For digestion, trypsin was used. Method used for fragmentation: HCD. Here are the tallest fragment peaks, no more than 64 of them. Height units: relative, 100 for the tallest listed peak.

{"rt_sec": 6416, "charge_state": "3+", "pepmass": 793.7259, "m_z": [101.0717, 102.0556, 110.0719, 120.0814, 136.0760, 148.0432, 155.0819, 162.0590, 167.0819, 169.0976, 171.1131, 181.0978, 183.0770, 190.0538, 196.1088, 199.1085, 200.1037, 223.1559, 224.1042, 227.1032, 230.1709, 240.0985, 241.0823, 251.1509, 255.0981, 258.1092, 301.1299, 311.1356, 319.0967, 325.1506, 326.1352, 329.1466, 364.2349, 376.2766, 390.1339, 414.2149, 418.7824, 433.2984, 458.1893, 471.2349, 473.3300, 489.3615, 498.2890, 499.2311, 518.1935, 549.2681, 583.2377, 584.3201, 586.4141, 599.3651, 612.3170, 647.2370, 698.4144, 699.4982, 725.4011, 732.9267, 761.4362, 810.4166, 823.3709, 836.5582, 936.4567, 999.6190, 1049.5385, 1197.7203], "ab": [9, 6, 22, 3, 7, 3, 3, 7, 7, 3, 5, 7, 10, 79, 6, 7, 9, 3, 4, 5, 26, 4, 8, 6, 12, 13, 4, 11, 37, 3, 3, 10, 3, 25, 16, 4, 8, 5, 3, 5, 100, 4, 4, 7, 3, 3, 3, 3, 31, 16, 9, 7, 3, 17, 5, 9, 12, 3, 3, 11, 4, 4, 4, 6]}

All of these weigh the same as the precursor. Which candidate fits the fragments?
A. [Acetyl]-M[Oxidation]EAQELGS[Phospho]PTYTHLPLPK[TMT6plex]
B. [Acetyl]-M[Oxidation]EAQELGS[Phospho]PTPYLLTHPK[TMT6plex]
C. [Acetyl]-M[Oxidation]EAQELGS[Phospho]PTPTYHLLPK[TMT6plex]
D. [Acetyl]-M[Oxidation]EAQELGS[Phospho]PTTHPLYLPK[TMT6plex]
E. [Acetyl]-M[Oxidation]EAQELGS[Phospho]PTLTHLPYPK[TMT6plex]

[Acetyl]-M[Oxidation]EAQELGS[Phospho]PTPTYHLLPK[TMT6plex], candidate C. Count of matched b and y ions: 12 for A, 11 for B, 15 for C, 12 for D and 11 for E.

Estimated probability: 0.98
Interpreted peaks:
101.0717	imm(Q)
102.0556	imm(E)
110.0719	imm(H)
136.0760	imm(Y)
162.0590	a1
171.1131	LG internal
181.0978	PT-H2O internal
190.0538	b1
199.1085	PT internal
200.1037	AQ internal
223.1559	HL-CO internal
230.1709	cleaved tag
240.0985	QE-H2O internal
251.1509	HL internal
255.0981	b2-CH4SO
258.1092	QE internal
301.1299	YH internal
311.1356	EAQ-H2O internal
319.0967	b2
326.1352	b3-CH4SO
329.1466	EAQ internal
364.2349	HLL internal
376.2766	y1
390.1339	b3
414.2149	YHL internal
418.7824	y5++
458.1893	EAQE internal
473.3300	y2
499.2311	PTYH internal
518.1935	b4
583.2377	b5-CH4SO
586.4141	y3
599.3651	y8++
612.3170	PTYHL internal
647.2370	b5
698.4144	y10++
699.4982	y4
725.4011	PTYHLL internal
732.9267	y11-H3PO4++
761.4362	y12-H3PO4++
836.5582	y5
999.6190	y6
1197.7203	y8